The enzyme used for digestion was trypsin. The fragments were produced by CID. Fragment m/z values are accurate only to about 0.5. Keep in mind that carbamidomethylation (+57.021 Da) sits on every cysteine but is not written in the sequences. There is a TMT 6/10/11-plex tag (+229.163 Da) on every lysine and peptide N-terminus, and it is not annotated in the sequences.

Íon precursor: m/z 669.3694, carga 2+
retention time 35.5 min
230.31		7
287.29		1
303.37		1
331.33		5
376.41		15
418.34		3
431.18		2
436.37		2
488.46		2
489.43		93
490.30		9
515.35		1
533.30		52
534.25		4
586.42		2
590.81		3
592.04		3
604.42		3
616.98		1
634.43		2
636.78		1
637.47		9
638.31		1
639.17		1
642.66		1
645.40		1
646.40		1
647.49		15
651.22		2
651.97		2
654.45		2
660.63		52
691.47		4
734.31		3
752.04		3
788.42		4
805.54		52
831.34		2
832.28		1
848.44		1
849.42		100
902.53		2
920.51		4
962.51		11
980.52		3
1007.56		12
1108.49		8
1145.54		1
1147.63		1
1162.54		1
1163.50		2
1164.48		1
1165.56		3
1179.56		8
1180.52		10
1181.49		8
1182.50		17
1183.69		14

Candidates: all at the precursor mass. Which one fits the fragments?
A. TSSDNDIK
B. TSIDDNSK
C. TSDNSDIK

Answer C: TSDNSDIK. Matched b and y ions: 10 for A, 7 for B and 14 for C.

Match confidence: 99%
Interpreted peaks: 376.41 -> y1; 489.43 -> y2; 604.42 -> y3; 691.47 -> y4; 805.54 -> y5; 920.51 -> y6; 1007.56 -> y7; 331.33 -> b1; 418.34 -> b2; 533.30 -> b3; 647.49 -> b4; 734.31 -> b5; 849.42 -> b6; 962.51 -> b7; 586.42 -> y3-H2O; 788.42 -> y5-NH3; 515.35 -> b3-H2O; 831.34 -> b6-H2O; 660.63 -> parent-H2O++; 490.30 -> y2 13C; 534.25 -> b3 13C; 832.28 -> b6-H2O 13C